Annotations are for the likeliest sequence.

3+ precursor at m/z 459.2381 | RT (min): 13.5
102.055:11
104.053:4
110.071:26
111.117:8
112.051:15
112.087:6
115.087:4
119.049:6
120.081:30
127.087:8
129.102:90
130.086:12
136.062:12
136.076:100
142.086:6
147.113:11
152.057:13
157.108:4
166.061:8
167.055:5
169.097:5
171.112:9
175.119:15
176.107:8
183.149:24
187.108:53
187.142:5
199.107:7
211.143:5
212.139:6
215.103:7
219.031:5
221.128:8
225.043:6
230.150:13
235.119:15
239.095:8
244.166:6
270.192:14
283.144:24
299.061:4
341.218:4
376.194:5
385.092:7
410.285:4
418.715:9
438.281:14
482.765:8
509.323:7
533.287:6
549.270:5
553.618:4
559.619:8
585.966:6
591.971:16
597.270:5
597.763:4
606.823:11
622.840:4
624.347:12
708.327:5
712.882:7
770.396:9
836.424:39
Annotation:
- 136.076: immonium Y
- 129.102: y1-H2O
- 836.424: y7
- 120.081: immonium F
- 283.144: a2
- 624.347: y5
- 130.086: y1-NH3
- 606.823: y10^2
- 147.113: y1
- 418.715: y7^2
- 482.765: y8^2
- 112.087: immonium R-NH3
- 533.287: y9^2
Matches: {"YFTKPDGTRYK": "near certain, 99%"}
Mods: none; Chemical formula: C64H94N16O18; Calculated mass: 1374.6932 Da; Mass error: -0.5 ppm; Backbone bonds with an ion: 6 of 10; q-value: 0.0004; From protein: Glutathione hydrolase proenzyme (CCNA_00565, A0A0H3C5S0); Species: Caulobacter vibrioides; Neutral mass: 1374.692 Da; Order not shown by the fragments: P5-D6, G7-Y10

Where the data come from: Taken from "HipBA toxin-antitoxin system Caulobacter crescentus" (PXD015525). Source organism: Caulobacter vibrioides NA1000. Experimental condition: strain: NA1000; material: cells; genotype: wild type; time: exponential phase; medium: PYE; extract: SCX fraction, IMAC phosphopeptide enrichment. The protease used was trypsin. How were the spectra acquired? On Q Exactive, using HCD.